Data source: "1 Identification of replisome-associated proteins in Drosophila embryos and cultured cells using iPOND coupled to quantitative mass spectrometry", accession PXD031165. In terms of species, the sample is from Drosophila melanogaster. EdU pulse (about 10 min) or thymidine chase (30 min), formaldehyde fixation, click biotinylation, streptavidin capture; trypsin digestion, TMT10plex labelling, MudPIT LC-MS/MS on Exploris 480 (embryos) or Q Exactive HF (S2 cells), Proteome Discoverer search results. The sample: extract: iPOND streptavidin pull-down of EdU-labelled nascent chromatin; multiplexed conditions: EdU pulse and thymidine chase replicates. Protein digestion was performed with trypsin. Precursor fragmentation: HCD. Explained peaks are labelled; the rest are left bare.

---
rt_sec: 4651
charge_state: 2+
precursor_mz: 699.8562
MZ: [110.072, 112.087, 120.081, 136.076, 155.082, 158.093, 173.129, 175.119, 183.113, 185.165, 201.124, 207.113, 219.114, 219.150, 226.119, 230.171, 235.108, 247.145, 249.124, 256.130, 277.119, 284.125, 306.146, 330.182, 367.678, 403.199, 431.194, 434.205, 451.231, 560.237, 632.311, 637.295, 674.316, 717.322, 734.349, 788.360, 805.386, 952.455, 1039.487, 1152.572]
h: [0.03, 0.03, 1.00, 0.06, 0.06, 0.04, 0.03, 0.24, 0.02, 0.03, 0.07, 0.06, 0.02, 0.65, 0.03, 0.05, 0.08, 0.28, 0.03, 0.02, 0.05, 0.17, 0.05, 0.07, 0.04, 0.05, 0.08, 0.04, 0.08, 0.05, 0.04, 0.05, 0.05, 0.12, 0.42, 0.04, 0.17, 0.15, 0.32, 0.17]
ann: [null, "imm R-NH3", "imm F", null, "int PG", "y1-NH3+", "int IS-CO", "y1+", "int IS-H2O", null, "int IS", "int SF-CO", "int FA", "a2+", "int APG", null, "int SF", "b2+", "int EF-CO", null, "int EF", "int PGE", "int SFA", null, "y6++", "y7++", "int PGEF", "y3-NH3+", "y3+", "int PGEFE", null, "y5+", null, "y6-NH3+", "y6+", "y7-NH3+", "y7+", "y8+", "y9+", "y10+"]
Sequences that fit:
- FVISFAPGEFER - 99%
Mods: none | Elemental formula: C67H95N15O18 | Bond coverage: 8 of 11 | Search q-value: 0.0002 | Species: Drosophila melanogaster | Measured neutral mass: 1397.698 Da | Order not shown by the fragments: F1-V2, G8-E9, F10-E11